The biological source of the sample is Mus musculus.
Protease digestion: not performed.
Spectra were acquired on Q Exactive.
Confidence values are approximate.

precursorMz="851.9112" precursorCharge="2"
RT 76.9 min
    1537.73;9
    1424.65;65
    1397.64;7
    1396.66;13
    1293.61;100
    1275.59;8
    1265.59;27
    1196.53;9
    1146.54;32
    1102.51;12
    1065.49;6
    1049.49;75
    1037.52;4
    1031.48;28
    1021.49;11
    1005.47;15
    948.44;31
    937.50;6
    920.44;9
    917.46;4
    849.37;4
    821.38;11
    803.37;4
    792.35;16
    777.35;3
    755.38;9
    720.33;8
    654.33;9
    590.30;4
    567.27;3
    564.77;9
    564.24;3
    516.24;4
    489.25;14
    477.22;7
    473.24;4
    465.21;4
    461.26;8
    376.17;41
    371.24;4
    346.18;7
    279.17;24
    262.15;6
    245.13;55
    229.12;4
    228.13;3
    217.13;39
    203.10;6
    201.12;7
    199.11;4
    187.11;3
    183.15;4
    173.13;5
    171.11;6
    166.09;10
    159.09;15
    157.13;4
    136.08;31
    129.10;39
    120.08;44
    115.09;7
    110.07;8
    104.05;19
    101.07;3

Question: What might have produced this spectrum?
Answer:
1. LDYREDGVTPFMIF, probability 99%

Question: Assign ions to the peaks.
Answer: y1 = 166.09, y2 = 279.17, y5 = 654.33, y6 = 755.38, b2 = 229.12, b6 = 792.35, b7 = 849.37, b8 = 948.44, b9 = 1049.49, b10 = 1146.54, b11 = 1293.61, b12 = 1424.65, b13 = 1537.73, b9-H2O = 1031.48, b9-H2O 2+ = 516.24, b10-H2O 2+ = 564.77, b11-H2O = 1275.59, a2 = 201.12, a7 = 821.38, a8 = 920.44, a9 = 1021.49, a12 = 1396.66, int(TP-CO) = 171.11, int(TP) = 199.11, int(PF-CO) = 217.13, int(PF) = 245.13, int(TPF) = 346.18, int(PFM) = 376.17, int(TPFM) = 477.22, int(PFMI) = 489.25, int(DYRE) = 564.24, immonium M = 104.05, immonium F = 120.08, immonium Y = 136.08